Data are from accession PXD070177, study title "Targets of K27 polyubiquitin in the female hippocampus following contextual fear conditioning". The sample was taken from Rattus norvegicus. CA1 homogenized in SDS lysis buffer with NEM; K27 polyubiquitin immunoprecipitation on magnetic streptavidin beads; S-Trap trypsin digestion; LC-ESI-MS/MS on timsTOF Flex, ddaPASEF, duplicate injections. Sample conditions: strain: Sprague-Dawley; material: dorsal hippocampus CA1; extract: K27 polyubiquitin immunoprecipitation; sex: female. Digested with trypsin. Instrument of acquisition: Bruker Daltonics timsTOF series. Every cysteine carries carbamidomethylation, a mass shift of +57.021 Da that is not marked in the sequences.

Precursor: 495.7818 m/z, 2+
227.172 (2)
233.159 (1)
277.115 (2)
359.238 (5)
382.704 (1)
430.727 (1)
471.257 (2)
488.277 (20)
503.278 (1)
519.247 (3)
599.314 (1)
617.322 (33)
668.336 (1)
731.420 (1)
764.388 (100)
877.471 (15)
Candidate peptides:
#1 LLFEELAR - 0.90
Elemental formula: C46H75N11O13 | Calculated mass: 989.5546 Da | Precursor error: -5.6 ppm | Cleavages seen: 5 of 7 | Observed mass: 989.549 Da
Identified fragments:
b2 227.172
internal FE 277.115
y3 359.238
y6^2 382.704
y7-NH3^2 430.727
y4-NH3 471.257
y4 488.277
b4 503.278
y5-H2O 599.314
y5 617.322
y6 764.388
y7 877.471